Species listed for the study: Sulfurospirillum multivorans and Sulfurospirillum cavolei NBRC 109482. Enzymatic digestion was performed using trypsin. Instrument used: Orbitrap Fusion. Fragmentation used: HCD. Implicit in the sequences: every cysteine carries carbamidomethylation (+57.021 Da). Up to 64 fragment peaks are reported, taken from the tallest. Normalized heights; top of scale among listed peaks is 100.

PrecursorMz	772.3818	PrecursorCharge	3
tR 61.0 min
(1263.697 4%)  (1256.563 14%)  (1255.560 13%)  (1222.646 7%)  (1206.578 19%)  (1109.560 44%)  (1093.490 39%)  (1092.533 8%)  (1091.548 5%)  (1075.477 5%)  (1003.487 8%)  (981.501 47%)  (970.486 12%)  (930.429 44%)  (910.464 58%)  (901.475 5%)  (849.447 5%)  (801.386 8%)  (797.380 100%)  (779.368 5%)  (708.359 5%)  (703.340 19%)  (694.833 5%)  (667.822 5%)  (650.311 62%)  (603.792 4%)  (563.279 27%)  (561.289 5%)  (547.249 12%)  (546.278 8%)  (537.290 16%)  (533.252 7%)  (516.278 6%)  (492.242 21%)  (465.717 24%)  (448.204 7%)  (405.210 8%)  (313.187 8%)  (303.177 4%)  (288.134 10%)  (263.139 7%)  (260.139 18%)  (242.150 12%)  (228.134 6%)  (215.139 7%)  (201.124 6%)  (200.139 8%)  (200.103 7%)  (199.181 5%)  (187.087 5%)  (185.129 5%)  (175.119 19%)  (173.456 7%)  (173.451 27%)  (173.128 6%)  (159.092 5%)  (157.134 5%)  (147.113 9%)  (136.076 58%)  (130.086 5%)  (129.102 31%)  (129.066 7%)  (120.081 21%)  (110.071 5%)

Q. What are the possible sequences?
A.
1) KASASAGGGNEYIQALFSASTER: almost certain

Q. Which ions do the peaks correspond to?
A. 797.38: y7, 650.31: y6, 136.08: imm(Y), 910.46: y8, 981.50: y9, 930.43: b11, 1109.56: y10, 1093.49: b12, 563.28: y5, 465.72: b11++, 120.08: imm(F), 492.24: y4, 175.12: y1, 703.34: b15++, 1206.58: b13, 242.15: internal-IQ, 547.25: b12++, 801.39: b10, 546.28: y10-H2O++, 1092.53: y10-NH3, 405.21: y3, 200.14: b2, 313.19: internal-IQA, 1222.65: y11, 129.07: internal-AG, 200.10: internal-QA, 516.28: b6, 779.37: y7-H2O, 157.13: internal-AL-CO, 667.82: b14++, 185.13: internal-AL, 694.83: b15-NH3++, 1091.55: y10-H2O, 1075.48: b12-H2O, 603.79: b13++

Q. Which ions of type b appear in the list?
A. b2, b6, b10, b11, b12, b13, b14 and b15.

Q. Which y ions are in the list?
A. y1, y3, y4, y5, y6, y7, y8, y9, y10 and y11.

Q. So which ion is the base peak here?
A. m/z 797.380: y7, the last 7 residues (FSASTER), charge 1+.